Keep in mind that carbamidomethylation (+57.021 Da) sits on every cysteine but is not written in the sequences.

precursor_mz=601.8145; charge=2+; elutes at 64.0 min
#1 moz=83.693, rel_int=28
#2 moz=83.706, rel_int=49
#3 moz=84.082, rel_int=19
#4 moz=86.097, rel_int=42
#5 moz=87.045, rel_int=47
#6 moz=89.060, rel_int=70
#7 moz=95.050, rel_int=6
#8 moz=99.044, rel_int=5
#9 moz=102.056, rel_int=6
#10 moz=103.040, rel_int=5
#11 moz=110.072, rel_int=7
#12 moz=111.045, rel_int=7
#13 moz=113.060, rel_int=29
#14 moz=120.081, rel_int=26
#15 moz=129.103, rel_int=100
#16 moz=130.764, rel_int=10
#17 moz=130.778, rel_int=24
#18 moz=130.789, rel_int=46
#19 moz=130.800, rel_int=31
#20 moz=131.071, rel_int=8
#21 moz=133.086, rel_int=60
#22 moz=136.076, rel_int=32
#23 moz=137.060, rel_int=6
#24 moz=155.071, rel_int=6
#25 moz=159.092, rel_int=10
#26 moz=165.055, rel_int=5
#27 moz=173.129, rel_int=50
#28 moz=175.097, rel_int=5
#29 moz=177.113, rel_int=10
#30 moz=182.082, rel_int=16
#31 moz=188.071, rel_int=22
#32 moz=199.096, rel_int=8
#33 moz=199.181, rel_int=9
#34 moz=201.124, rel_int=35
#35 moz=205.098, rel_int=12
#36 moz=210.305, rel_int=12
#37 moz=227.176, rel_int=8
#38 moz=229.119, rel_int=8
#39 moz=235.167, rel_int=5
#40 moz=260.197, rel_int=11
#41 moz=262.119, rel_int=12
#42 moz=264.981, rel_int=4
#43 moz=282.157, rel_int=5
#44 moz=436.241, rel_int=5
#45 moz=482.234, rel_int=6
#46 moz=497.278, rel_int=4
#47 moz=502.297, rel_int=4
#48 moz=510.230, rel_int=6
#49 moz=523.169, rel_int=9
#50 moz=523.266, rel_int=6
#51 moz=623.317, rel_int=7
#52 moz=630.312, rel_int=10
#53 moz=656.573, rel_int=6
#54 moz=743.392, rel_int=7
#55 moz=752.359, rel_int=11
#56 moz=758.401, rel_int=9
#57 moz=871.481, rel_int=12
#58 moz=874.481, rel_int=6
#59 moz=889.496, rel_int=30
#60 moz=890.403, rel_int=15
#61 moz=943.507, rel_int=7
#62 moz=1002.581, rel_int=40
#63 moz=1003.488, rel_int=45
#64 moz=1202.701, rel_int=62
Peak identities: 182.082 -> y1 +Y, 890.403 -> y6, 1003.488 -> y7 +I, 874.481 -> b7, 84.082 -> imm. K-NH3, 86.097 -> imm. L/I, 102.056 -> imm. E, 120.081 -> imm. F, 136.076 -> imm. Y
Possible sequences:
1. AKIERFEFY (90%)
Modifications: none
Mass error: +1.1 ppm
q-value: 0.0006
Protein match: Fucose mutarotase (FUOM, A2VDF0)
Location: 112-120
Taxon: Homo sapiens
Order taken from the database: A1-K2, E4-E7

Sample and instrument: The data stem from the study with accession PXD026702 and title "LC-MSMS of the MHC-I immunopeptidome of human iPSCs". The sample was sourced from Homo sapiens. Sample conditions: strain: Fibro-iPSC; material: cells; treatment: interferon gamma; dose: 40 ng/mL; time: 72 hours; extract: MHC class I immunoprecipitation (W6/32). The spectra come from peptides that were not subjected to protease digestion. The spectra were recorded on Q Exactive HF.